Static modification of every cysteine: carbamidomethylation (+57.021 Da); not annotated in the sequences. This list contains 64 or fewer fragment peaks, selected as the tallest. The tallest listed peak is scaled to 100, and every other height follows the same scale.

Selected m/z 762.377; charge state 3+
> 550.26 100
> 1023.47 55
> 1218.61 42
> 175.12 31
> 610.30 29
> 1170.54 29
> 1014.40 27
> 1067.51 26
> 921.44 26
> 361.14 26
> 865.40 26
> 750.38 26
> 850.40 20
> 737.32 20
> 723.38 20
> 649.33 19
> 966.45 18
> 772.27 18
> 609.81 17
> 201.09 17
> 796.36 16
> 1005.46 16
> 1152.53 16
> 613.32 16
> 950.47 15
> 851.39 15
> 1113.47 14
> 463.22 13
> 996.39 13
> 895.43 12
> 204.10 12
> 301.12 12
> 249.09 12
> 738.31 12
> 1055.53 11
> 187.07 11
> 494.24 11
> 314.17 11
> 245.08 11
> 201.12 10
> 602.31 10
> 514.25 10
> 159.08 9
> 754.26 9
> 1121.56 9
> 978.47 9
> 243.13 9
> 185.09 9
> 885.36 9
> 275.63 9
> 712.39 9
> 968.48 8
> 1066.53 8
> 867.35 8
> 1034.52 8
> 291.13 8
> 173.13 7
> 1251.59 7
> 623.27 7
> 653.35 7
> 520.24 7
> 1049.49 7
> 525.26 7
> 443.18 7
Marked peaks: 1218.61 = y11 | 175.12 = y1 | 1067.51 = b9 | 921.44 = y8 | 850.40 = y7 | 737.32 = y6 | 609.81 = y11^2+ | 796.36 = b6 | 895.43 = b7 | 494.24 = y4 | 1121.56 = y10 | 978.47 = b8-18 | 1034.52 = y9 | 1251.59 = b11 | 623.27 = y5 | 1049.49 = b9-18 | 525.26 = b9-18^2+
Matches:
1. YRDN[Deamidated]FVVTAPSIALNEGFDR	fairly confident, 90%
Modified residues: deamidation on N4
Theoretical neutral mass: 2284.1124 Da
Intensity explained: 26%
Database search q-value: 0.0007

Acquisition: Digestion: trypsin. Which instrument and fragmentation? Q Exactive and HCD.